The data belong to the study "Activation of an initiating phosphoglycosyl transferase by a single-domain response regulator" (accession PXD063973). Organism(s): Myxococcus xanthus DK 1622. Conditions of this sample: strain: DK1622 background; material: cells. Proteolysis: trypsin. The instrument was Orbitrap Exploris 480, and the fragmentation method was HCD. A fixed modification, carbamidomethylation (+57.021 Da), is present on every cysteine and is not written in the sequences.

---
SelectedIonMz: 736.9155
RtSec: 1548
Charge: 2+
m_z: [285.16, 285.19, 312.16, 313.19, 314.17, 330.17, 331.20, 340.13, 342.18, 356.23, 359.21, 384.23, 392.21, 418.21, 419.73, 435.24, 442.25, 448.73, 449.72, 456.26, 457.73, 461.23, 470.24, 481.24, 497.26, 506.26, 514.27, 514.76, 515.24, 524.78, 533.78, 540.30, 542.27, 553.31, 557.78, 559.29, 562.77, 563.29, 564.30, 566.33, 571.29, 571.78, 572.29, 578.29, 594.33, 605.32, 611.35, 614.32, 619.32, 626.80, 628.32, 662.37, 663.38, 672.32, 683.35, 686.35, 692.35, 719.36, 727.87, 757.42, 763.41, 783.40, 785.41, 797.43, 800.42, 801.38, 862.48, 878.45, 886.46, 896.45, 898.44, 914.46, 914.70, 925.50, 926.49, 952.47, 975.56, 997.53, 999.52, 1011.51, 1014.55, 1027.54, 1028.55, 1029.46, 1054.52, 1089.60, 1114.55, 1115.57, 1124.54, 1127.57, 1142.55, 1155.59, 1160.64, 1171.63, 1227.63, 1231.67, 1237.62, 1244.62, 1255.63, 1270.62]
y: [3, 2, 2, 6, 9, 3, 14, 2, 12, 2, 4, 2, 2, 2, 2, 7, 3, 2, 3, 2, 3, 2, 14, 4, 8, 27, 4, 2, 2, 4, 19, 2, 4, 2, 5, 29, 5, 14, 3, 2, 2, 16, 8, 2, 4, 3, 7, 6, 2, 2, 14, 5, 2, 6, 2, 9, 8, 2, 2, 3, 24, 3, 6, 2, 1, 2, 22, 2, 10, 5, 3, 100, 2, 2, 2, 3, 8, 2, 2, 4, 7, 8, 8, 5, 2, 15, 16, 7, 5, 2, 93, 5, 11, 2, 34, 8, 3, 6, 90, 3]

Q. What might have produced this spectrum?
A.
1) AAVAANLVTVGAPYR | 99%

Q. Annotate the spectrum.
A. 435.24 y3 +PYR; 563.29 y5 +GA; 662.37 y6 +V; 763.41 y7 +T; 862.48 y8 +V; 975.56 y9 +L; 1089.60 y10 +N; 1160.64 y11 +A; 1231.67 y12 +A; 313.19 b4; 384.23 b5 +A; 611.35 b7 +NL; 418.21 y3-17; 481.24 b6-17; 594.33 b7-17; 285.19 a4; 356.23 a5
Another precursor seems to contribute: LDTEGRLEPMLQA, charge 2, m/z 736.87; its peaks: 330.17 b3; 331.20 y3; 559.29 y5; 914.46 b8; 1011.51 b9; 1014.55 y9; 1142.55 b10; 1255.63 b11